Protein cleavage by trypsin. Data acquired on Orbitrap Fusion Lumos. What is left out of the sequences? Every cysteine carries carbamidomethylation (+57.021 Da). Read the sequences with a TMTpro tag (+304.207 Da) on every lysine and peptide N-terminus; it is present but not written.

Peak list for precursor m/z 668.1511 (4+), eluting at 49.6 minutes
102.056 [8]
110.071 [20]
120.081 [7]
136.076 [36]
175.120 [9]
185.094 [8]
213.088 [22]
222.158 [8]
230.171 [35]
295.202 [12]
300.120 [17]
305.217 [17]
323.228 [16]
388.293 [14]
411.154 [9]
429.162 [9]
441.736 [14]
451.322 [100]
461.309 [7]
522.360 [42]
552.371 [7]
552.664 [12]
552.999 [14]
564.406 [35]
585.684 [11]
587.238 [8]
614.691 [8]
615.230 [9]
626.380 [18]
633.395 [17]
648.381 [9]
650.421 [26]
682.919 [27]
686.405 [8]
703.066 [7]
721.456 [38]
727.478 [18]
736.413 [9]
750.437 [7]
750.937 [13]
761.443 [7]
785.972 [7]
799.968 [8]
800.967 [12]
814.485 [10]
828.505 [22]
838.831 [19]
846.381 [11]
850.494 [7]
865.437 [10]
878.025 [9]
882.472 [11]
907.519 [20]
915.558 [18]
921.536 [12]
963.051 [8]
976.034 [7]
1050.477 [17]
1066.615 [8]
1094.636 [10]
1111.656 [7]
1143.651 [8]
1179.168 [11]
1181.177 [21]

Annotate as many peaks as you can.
{"y1": 451.322, "y2": 564.406, "y3": 727.478, "y4": 828.505, "y5": 915.558, "y7": 1143.651, "b1": 461.309, "b4": 882.472, "b4^2+": 441.736, "b6": 1094.636, "b8^3+": 552.664, "b9^2+": 878.025, "b9^3+": 585.684, "b10^2+": 921.536, "b10^3+": 614.691, "b11^3+": 648.381, "b4-NH3": 865.437, "b11-H2O^2+": 963.051, "imm E": 102.056, "imm Y": 136.076, "tag ion": 305.217, "b8^3+ isotope": 552.999}

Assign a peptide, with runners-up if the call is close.
#1 RYEEIVKEVSTYIK	0.99

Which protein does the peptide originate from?
Elongation factor 1-alpha 1 (Eef1a1, P10126), residues 166 to 179.

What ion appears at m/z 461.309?
The ion b1 accounts for m/z 461.309: the first residue (R), charge 1+.